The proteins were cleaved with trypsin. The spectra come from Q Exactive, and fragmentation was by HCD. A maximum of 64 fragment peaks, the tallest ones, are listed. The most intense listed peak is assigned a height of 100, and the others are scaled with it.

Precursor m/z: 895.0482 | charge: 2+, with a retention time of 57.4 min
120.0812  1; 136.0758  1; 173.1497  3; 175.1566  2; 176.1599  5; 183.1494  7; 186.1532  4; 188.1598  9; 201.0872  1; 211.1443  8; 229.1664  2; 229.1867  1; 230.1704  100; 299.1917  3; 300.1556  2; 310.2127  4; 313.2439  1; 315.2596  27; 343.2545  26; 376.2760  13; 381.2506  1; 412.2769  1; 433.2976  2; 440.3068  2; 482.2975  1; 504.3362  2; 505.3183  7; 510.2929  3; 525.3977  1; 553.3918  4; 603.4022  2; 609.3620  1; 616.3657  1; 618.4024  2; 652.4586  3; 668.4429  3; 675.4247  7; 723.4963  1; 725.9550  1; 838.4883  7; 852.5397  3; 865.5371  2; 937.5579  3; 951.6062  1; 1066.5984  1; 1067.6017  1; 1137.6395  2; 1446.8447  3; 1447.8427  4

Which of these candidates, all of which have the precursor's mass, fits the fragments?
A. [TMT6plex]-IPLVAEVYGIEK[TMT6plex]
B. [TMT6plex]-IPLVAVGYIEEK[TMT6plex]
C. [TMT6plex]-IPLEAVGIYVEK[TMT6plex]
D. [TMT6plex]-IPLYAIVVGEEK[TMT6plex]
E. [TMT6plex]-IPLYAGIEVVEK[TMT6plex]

It is A, [TMT6plex]-IPLVAEVYGIEK[TMT6plex]. How many b and y ions match? 16 for A, 10 for B, 8 for C, 6 for D and 6 for E.

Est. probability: 99%
Fragment ions: y1 at 376.28, y2 at 505.32, y3 at 618.40, y4 at 675.42, y5 at 838.49, y6 at 937.56, y7 at 1066.60, y8 at 1137.64, y11 at 1446.84, b1 at 343.25, b2 at 440.31, b3 at 553.39, b4 at 652.46, b5 at 723.50, b6 at 852.54, b7 at 951.61, a1 at 315.26, a3 at 525.40, int VAE at 300.16, int PLV at 310.21, int PLVA at 381.25, int PLVAE at 510.29, int PLVAEV at 609.36, Y immonium at 136.08, tag ion at 230.17, y7 13C at 1067.60, y11 13C at 1447.84